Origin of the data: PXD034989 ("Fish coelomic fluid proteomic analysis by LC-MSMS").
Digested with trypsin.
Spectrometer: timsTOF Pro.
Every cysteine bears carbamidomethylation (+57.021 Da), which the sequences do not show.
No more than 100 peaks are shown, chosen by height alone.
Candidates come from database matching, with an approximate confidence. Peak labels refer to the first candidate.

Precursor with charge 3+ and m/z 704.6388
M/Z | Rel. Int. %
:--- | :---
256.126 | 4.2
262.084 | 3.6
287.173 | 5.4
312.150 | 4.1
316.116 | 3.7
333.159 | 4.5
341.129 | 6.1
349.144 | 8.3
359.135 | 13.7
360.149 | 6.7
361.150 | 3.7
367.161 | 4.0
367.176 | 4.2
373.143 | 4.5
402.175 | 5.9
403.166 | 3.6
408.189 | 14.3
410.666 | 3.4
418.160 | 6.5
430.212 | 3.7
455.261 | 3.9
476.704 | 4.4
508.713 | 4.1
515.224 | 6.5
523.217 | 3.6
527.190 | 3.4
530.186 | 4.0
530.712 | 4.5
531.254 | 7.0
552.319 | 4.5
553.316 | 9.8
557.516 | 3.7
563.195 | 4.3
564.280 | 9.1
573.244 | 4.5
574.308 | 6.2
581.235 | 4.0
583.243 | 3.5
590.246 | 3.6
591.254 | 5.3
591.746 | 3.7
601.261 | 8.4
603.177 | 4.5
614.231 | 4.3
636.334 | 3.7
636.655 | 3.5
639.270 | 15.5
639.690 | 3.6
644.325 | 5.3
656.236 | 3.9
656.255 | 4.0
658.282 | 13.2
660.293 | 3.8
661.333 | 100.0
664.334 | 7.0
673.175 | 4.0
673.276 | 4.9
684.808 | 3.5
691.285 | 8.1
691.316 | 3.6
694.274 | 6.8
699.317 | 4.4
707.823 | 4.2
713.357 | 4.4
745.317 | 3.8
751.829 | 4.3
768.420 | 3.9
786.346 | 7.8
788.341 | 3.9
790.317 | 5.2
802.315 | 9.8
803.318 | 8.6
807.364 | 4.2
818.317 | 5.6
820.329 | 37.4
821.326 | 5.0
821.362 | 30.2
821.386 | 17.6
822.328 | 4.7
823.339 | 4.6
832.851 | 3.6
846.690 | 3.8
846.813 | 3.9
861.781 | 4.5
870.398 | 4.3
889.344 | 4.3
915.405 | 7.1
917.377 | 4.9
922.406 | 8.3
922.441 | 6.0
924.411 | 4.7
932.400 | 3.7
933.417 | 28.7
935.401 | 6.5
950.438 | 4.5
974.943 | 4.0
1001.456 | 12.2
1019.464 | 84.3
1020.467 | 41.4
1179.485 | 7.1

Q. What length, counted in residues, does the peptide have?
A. Residue count: 18.

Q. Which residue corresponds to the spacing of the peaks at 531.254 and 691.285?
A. Taking the difference yields 160.031, in agreement with cysteine (C) with carbamidomethylation, residue mass 160.031.

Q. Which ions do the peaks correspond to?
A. y3 +CTK (408.19), y5 +GV (564.28), y6 +P (661.33), y7 +C (821.36), y8 +T (922.41), y9 +P (1019.46), y10 +C (1179.49), y10(2+) (590.25), b3 +FQG (333.16), b4 +P (430.21), b5 +T (531.25), b6 +C (691.29), b7 +E (820.33), b8 +I (933.42), y7-H2O(2+) (402.18), y9-H2O (1001.46), y10-H2O(2+) (581.24), y14-H2O(2+) (832.85), b6-H2O (673.28), b7-H2O (802.32), b8-H2O (915.41), internal-TC (262.08), internal-PTC-H2O (341.13), internal-PTC (359.14), internal-CEI (403.17), internal-PGVCT (515.22), internal-CEIC (563.20), internal-PTCEI (601.26), b7-H2O M+1 (803.32), b7 M+1 (821.33), b7 M+2 (822.33), b7 M+3 (823.34), y9 M+1 (1020.47)

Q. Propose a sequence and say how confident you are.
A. FQGPTCEICPTCPGVCTK, confident

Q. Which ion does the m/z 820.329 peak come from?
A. The peak at m/z 820.329 belongs to b7, i.e. the first 7 residues (FQGPTCE), charge 1+.

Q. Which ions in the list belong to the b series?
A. b3, b4, b5, b6, b7 and b8.